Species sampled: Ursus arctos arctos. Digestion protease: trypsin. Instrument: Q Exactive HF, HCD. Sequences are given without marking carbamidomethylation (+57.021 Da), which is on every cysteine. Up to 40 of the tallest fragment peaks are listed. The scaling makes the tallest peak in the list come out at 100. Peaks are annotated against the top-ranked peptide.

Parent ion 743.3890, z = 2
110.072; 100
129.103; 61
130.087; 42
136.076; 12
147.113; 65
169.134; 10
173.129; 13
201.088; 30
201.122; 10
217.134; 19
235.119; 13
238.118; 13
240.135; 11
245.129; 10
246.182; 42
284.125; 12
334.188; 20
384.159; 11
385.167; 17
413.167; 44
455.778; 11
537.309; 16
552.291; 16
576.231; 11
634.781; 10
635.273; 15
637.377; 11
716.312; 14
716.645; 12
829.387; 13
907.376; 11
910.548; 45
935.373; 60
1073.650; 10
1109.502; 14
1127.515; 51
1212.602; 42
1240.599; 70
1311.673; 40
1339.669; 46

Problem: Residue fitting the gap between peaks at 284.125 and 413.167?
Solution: The separation is 129.042, consistent with glutamate (E) at residue mass 129.043.

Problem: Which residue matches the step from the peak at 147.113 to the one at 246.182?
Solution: With a residue mass of 99.068, valine (V) matches the gap of 99.069.

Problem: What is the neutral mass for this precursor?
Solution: 1484.763 Da, obtained as 2 × (m/z − 1.00728).

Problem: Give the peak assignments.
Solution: 1240.599 (b11), 147.113 (y1), 129.103 (y1-H2O), 1127.515 (b10), 1339.669 (b12), 910.548 (y8), 413.167 (b4), 130.087 (y1-NH3), 246.182 (y2), 1212.602 (a11), 1311.673 (a12), 201.088 (int(AE)), 537.309 (y9²⁺), 552.291 (int(PRPNS)), 1109.502 (b10-H2O), 829.387 (b7), 173.129 (int(SL-CO)), 136.076 (Imm-Y), 284.125 (b3), 455.778 (y8²⁺), 576.231 (b5), 201.122 (int(SL))

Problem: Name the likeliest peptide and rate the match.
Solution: [-17.0265]-QTAEYPRPNSLVK (prob. 0.99)

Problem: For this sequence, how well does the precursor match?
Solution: Expected m/z 743.3884; deviation +0.7 ppm.

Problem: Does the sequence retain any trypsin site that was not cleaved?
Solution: The peptide contains none.

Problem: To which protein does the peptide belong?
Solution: Complement C1q C chain (C1QC, A0A452S2H0, Ursus americanus), residues 127 to 139 (other genes whose proteins hold it: 2).